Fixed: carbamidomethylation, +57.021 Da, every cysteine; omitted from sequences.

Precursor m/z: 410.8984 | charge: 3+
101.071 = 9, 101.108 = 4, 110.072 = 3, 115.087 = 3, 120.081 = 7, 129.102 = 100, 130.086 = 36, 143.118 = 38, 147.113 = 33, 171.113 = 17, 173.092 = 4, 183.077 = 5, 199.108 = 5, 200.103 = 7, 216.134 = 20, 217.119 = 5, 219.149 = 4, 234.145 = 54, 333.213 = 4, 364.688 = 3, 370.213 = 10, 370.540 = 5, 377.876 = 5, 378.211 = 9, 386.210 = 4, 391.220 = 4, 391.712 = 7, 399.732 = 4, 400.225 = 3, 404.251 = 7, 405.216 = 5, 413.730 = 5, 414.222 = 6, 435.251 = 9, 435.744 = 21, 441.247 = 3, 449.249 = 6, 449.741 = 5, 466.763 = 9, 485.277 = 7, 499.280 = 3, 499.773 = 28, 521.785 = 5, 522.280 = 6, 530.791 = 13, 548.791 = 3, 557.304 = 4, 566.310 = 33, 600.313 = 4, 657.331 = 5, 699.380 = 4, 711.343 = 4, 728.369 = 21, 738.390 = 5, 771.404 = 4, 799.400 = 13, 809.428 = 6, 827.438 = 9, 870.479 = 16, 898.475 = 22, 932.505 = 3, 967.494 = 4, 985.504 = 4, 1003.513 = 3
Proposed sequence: VAQKREDAVSK (0.99)
Formula: C51H91N17O18
Backbone bonds with an ion: 7 of 10
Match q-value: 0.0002
Taxon: Mus musculus
Precursor neutral mass: 1229.673 Da
Residues the ladder does not order: K4-D7
Peak labels: 129.102: y1-H2O+ | 234.145: y2+ | 143.118: a2+ | 130.086: y1-NH3+ | 147.113: y1+ | 566.310: y10++ | 898.475: b8+ | 216.134: y2-H2O+ | 171.113: b2+ | 870.479: a8+ | 530.791: y9++ | 827.438: b7+ | 466.763: y8++ | 101.071: imm Q | 404.251: y4+ | 200.103: int AQ | 414.222: b7++ | 522.280: y9-NH3++ | 809.428: b7-H2O+ | 521.785: y9-H2O++ | 217.119: y2-NH3+ | 449.741: b8++ | 377.876: y10+++ | 101.108: imm K | 333.213: y3+ | 557.304: y10-H2O++ | 499.280: b9++

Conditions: Biological source: Mus musculus. Experimental condition: fraction: SAX fraction pH 11. Protein cleavage by trypsin. Spectra were acquired by HCD fragmentation.